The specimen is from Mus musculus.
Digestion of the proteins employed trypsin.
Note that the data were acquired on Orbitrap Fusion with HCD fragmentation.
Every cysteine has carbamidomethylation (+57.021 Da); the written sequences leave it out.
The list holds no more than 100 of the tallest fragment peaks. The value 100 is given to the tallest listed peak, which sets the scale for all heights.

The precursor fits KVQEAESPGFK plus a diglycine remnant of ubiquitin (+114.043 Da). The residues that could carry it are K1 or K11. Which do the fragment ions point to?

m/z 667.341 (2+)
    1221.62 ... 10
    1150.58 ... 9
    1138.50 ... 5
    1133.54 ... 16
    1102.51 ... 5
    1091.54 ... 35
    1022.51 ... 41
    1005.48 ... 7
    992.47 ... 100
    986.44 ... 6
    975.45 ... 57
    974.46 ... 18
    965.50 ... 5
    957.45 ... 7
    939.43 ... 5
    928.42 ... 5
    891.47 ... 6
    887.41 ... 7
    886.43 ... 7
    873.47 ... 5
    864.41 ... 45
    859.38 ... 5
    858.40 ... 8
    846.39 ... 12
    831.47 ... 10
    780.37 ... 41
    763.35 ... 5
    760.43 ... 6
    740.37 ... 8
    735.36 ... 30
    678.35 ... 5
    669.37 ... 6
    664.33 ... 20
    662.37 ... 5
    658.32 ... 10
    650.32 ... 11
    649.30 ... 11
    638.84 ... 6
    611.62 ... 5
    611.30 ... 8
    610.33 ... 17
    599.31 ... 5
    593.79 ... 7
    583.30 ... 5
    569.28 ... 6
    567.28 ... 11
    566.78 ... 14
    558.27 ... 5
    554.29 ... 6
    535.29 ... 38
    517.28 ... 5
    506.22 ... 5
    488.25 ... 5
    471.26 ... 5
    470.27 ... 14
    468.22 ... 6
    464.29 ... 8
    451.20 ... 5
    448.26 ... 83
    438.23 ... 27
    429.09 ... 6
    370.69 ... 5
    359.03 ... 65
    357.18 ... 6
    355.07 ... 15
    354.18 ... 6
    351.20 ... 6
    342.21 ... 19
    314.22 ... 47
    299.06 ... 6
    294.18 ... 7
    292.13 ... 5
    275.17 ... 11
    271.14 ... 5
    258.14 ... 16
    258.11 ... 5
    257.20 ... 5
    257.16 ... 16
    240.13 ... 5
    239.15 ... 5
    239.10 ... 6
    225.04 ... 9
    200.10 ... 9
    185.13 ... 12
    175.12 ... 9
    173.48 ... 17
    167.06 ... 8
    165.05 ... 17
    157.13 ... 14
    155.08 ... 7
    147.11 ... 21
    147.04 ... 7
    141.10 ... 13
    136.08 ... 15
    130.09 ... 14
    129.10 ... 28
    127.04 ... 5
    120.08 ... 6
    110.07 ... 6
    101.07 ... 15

The site is K1, and the peptide is written K(+114.04)VQEAESPGFK. Evidence: y(4) at 448.26, y(8) at 864.41 and y(9) at 992.47. Fits K1. Does not fit K11.

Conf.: 0.99
Matched peaks:
101.07 → imm. Q
120.08 → imm. F
129.10 → y(1)-H2O
130.09 → y(1)-NH3
147.11 → y(1)
155.08 → int PG
258.11 → int QE
294.18 → y(2)
314.22 → a(2)
342.21 → b(2)
351.20 → y(3)
448.26 → y(4)
470.27 → b(3)
517.28 → y(5)-H2O
535.29 → y(5)
599.31 → b(4)
664.33 → y(6)
735.36 → y(7)
846.39 → y(8)-H2O
864.41 → y(8)
886.43 → b(7)
974.46 → y(9)-H2O
975.45 → y(9)-NH3
992.47 → y(9)
1091.54 → y(10)